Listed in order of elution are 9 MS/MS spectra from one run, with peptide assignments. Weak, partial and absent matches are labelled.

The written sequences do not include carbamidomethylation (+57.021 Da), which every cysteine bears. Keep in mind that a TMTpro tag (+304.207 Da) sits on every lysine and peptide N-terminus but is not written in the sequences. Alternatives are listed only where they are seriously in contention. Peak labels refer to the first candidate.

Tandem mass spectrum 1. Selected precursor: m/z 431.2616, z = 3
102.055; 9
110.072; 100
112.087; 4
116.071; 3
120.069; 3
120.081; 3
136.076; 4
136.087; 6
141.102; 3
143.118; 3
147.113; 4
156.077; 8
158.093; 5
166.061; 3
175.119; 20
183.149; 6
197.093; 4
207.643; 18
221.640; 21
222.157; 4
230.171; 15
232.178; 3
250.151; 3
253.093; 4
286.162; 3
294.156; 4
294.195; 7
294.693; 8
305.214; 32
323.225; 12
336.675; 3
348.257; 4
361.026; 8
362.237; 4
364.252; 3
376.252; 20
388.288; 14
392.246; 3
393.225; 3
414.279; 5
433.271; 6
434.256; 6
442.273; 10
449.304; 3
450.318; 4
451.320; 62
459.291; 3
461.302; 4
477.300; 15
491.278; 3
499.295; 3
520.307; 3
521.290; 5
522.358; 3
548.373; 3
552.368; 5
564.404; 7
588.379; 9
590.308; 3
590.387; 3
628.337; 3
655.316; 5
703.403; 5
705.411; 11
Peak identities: none made
ID: no confident match

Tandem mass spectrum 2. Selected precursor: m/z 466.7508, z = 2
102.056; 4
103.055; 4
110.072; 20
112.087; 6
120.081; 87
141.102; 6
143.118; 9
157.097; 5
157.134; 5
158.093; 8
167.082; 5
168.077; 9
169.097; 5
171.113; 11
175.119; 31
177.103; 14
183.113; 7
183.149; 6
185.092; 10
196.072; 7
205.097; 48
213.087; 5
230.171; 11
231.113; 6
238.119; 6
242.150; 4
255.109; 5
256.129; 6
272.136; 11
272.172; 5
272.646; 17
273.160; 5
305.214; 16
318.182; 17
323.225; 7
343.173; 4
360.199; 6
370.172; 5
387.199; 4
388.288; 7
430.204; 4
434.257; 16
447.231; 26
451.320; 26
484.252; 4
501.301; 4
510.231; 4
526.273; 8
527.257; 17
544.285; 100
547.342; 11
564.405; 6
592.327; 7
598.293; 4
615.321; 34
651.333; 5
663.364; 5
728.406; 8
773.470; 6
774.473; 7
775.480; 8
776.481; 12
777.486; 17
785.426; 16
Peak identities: none made
ID: no peptide assigned

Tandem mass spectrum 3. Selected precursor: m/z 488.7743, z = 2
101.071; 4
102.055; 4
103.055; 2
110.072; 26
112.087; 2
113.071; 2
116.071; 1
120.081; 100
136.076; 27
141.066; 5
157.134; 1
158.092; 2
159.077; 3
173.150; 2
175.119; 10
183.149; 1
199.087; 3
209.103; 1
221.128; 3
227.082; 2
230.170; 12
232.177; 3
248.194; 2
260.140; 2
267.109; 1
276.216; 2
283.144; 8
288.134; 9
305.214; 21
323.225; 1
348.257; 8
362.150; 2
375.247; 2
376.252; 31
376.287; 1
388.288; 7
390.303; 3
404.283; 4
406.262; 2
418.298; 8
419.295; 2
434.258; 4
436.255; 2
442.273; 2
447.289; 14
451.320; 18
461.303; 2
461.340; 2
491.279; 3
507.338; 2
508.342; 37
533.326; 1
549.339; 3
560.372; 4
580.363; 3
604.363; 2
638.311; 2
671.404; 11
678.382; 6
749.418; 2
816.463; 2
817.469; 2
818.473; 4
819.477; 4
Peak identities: none made
ID: no reliable match

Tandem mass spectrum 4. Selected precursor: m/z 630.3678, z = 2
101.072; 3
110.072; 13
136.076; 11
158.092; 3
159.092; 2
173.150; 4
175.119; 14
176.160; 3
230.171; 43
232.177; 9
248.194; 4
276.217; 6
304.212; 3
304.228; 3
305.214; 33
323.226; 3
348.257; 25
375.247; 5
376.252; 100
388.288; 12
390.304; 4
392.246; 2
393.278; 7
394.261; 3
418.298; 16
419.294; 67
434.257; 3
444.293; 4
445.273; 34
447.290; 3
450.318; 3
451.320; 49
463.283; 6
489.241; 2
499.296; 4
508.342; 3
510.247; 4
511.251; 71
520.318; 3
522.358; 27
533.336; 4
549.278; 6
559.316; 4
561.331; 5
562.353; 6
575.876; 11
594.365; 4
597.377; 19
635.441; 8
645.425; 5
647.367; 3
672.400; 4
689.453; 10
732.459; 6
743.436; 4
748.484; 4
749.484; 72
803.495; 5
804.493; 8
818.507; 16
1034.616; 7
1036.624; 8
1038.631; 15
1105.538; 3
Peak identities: none made
ID: unidentified

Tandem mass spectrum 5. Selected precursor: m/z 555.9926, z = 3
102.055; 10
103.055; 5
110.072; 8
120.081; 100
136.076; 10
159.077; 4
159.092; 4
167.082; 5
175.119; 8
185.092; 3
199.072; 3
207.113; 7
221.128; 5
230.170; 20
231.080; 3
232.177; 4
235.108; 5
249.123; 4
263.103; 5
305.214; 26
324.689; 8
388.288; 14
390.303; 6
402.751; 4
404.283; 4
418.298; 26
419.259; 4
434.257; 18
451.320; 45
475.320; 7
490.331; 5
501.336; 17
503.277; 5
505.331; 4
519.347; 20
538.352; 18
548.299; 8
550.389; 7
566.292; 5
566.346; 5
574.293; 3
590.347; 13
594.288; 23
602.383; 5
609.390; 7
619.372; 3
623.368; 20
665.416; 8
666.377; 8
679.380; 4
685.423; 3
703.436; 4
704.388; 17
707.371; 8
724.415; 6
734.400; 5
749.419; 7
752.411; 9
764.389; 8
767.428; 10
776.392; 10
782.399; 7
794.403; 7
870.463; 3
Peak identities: none made
ID: unassigned

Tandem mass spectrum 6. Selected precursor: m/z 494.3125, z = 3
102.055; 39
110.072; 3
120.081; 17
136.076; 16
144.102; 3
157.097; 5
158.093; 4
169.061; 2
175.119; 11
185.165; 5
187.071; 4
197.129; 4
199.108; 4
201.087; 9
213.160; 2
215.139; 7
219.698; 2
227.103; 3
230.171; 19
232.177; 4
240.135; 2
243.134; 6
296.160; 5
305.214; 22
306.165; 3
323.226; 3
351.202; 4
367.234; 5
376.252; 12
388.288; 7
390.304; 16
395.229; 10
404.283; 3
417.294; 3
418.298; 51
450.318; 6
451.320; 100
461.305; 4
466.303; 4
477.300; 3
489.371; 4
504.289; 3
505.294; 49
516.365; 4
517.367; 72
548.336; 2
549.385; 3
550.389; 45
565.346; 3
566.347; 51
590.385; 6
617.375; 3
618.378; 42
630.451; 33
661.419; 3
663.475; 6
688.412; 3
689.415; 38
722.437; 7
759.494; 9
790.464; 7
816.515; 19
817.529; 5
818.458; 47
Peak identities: 451.320 = y1 +K; 550.389 = y2 +V; 663.475 = y3 +I; 376.252 = b1 +A; 505.294 = b2 +E; 618.378 = b3 +I; 689.415 = b4 +A; 818.458 = b5 +E; 477.300 = a2; 590.385 = a3; 661.419 = a4; 790.464 = a5; 102.055 = Imm-E; 305.214 = intact tag
ID: AEIAEIVK
Confidence: 95%
Another precursor seems to contribute: IVLEGVDK (3+, m/z 494.31): 517.367 = b2; 566.347 = y2; 630.451 = b3; 722.437 = y4; 759.494 = b4; 816.515 = b5

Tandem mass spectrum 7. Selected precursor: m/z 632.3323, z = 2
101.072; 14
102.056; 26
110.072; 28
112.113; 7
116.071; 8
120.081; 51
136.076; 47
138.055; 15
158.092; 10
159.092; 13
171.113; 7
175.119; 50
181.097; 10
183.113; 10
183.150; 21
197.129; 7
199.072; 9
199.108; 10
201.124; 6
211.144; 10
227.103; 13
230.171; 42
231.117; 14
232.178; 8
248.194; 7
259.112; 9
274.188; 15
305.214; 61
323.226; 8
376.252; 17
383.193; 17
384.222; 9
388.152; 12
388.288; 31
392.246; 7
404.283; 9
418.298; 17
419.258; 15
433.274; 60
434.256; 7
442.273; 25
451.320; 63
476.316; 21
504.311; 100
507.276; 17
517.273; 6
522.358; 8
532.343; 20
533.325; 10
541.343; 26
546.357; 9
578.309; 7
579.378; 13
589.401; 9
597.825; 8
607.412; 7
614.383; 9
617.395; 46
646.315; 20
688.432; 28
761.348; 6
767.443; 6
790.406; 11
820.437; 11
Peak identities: none made
ID: unassigned

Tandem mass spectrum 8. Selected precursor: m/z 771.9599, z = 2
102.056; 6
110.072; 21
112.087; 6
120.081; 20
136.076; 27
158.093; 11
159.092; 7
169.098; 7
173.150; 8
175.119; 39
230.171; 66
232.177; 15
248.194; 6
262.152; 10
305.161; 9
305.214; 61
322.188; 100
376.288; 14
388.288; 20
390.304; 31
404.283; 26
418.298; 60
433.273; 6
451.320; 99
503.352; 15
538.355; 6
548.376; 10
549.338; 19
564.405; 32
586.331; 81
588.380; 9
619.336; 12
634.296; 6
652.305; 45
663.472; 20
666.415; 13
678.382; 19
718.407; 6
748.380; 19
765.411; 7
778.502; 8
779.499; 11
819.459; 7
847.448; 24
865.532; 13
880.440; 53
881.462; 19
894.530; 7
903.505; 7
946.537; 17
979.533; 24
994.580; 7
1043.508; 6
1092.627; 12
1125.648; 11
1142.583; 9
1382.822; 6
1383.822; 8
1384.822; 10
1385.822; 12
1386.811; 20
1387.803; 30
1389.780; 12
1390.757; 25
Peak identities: 451.320 = y1 +K; 564.405 = y2 +L; 663.472 = y3 +V; 778.502 = y4 +D; 865.532 = y5 +S; 433.273 = y5++; 994.580 = y6 +E; 418.298 = b1 +I; 549.338 = b2 +M; 678.382 = b3 +E; 765.411 = b4 +S; 880.440 = b5 +D; 390.304 = a1; 102.056 = Imm-E; 305.214 = intact tag
ID: IMESDVLK
Confidence: 98%

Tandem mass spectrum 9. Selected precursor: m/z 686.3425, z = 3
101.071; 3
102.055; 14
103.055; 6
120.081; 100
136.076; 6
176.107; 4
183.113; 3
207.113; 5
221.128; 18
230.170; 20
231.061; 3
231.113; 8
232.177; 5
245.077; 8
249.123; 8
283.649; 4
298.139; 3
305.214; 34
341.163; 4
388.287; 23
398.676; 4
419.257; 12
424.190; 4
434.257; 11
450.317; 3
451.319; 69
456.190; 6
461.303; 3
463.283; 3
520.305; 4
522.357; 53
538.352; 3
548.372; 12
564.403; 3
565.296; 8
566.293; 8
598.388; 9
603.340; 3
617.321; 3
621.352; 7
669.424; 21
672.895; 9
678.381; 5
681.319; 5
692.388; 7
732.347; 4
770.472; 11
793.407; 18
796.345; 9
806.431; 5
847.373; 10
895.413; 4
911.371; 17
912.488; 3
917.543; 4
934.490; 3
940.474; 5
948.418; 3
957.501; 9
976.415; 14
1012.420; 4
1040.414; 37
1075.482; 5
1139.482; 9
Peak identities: none made
ID: no peptide assigned

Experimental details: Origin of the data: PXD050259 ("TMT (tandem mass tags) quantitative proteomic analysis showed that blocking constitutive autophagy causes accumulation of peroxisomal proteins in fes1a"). The sample was sourced from Arabidopsis thaliana. Sample details: material: seedlings; medium: MS solid medium. Enzymatic digestion was performed using trypsin. Acquisition: HCD on Q Exactive HF.